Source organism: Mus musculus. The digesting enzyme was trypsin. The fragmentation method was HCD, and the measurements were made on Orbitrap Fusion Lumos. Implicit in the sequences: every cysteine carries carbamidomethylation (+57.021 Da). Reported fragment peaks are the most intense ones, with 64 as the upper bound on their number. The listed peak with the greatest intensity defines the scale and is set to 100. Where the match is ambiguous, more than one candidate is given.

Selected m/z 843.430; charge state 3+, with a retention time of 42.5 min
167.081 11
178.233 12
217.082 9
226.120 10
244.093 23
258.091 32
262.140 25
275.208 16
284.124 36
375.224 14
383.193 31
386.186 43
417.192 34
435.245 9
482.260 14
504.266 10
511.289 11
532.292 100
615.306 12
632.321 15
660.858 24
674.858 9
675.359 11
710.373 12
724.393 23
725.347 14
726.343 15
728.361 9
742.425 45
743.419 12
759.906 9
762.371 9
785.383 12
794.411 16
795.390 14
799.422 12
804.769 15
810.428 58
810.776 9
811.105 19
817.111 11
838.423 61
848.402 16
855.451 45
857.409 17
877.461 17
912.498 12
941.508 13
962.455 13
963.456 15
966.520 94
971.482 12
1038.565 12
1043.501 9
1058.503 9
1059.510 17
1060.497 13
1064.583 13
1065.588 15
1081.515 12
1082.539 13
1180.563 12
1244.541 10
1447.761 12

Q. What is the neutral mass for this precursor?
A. The m/z less the proton mass (1.00728), all multiplied by 3, is 2527.268 Da.

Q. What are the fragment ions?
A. 275.208 [y2]; 435.245 [y3]; 532.292 [y4]; 742.425 [y6]; 1081.515 [y9]; 1180.563 [y10]; 417.192 [b3]; 725.347 [b7]; 838.423 [b8]; 966.520 [b9]; 674.858 [b13^2]; 1447.761 [b14]; 724.393 [b14^2]; 759.906 [b15^2]; 810.428 [b16^2]; 912.498 [y8-H3PO4]; 810.776 [prec-H3PO4^3]; 258.091 [PC internal]; 284.124 [PGE internal]; 383.193 [PGEV internal]; 386.186 [PCK internal]; 482.260 [PGEVV internal]; 675.359 [b13^2 iso1]; 811.105 [prec-H3PO4^3 iso1]

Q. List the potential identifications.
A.
1. MERPGPGIKPGEVVATS[Phospho]PLPCKK, probability 0.95

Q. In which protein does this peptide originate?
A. Inositol-3-phosphate synthase 1 (Isyna1, Q9JHU9), residues 508 to 530.

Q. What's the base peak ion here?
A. m/z 532.292 = y4; the last 4 residues (PCKK), charge 1+.

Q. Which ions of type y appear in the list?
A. y2, y3, y4, y6, y9 and y10.